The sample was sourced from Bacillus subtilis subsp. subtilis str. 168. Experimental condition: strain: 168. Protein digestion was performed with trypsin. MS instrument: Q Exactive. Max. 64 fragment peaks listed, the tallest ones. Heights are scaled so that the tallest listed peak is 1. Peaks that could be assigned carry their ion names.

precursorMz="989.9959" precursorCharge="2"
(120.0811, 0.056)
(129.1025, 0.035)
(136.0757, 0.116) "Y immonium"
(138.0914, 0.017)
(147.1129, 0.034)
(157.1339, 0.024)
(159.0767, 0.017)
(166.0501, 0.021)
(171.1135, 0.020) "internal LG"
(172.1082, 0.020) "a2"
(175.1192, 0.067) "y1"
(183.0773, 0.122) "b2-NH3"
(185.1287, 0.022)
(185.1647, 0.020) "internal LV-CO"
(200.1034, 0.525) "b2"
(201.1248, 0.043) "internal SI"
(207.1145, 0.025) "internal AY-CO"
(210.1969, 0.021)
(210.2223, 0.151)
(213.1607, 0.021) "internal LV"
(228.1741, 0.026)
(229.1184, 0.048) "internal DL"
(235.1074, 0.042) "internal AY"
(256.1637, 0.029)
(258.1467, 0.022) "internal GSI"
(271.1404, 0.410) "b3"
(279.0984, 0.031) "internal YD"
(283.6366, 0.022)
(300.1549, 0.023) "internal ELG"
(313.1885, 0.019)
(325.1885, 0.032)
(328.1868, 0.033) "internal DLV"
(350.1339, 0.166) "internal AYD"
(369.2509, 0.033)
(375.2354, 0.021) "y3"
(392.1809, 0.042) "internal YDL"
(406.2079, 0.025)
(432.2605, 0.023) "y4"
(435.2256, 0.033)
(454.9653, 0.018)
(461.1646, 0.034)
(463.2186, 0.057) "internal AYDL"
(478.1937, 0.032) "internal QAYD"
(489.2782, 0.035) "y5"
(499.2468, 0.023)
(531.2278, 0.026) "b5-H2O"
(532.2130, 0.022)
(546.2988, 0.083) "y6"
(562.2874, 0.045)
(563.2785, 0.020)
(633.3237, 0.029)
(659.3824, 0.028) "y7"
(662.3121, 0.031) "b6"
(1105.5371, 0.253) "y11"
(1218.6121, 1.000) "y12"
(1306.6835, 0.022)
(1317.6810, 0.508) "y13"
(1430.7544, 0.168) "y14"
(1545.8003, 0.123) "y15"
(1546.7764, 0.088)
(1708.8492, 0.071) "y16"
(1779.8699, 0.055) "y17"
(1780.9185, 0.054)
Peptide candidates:
- AQAYDLVLN(-nh3)GYELGGGSIR | likely, 70%